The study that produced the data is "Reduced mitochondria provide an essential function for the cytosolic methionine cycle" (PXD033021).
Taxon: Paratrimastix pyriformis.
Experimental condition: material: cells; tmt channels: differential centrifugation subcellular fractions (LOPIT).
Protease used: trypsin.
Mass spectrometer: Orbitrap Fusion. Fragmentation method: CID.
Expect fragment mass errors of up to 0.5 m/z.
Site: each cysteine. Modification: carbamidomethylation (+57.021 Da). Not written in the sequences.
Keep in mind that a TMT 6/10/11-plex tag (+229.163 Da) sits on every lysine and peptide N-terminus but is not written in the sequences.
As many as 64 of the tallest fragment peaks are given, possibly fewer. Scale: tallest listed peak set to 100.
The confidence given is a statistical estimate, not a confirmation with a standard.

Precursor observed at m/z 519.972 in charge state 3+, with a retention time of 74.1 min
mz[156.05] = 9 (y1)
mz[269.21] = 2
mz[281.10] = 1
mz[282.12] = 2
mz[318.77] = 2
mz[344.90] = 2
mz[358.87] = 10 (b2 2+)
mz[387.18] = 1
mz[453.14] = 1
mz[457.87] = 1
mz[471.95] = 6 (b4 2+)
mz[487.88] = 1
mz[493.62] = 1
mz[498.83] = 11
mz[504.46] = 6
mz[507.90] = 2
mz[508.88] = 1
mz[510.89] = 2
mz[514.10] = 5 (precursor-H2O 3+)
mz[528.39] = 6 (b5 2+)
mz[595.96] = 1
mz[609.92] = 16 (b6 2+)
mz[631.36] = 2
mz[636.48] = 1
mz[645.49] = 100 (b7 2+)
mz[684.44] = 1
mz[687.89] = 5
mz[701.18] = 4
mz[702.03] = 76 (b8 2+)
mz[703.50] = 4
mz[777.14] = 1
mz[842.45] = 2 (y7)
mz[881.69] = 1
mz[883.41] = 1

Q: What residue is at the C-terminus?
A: That is histidine (H).

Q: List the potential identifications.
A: KEPEIYAIH [99%]

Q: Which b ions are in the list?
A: b2, b4, b5, b6, b7 and b8.

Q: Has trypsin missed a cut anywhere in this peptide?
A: 1 missed, following K1.